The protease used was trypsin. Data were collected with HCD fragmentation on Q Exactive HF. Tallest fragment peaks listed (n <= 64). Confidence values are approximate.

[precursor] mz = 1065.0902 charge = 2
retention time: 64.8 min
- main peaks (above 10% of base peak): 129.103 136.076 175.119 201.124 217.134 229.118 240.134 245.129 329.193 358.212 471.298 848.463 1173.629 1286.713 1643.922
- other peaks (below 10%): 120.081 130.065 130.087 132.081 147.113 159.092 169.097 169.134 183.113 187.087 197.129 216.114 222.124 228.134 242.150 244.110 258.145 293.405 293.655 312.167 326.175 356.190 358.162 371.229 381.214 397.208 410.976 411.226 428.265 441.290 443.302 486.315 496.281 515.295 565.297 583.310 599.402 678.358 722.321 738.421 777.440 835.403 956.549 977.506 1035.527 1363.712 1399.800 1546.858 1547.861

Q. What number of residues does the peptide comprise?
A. 19 amino acid residues.

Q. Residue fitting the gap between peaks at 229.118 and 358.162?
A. It works out to 129.044, which fits glutamate (E) (residue mass 129.043).

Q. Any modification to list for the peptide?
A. No, nothing to report.

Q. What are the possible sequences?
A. DLEKPFLLPVEAVYSVPGR [firm]

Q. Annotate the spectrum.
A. 175.12 = y1 | 329.19 = y3 | 428.27 = y4 | 515.30 = y5 | 678.36 = y6 | 848.46 = y8 | 977.51 = y9 | 1173.63 = y11 | 1286.71 = y12 | 1399.80 = y13 | 1546.86 = y14 | 1643.92 = y15 | 229.12 = b2 | 358.16 = b3 | 583.31 = b5 | 956.55 = b8 | 312.17 = y3-NH3 | 565.30 = b5-H2O | 201.12 = a2 | 169.13 = internal-PV-CO | 197.13 = internal-PV | 217.13 = internal-PF-CO | 240.13 = internal-EK-H2O | 245.13 = internal-PF | 258.15 = internal-EK | 358.21 = internal-PFL | 371.23 = internal-LEK | 397.21 = internal-PVEA | 471.30 = internal-PFLL | 496.28 = internal-PVEAV | 120.08 = immonium F | 136.08 = immonium Y | 1547.86 = y14 13C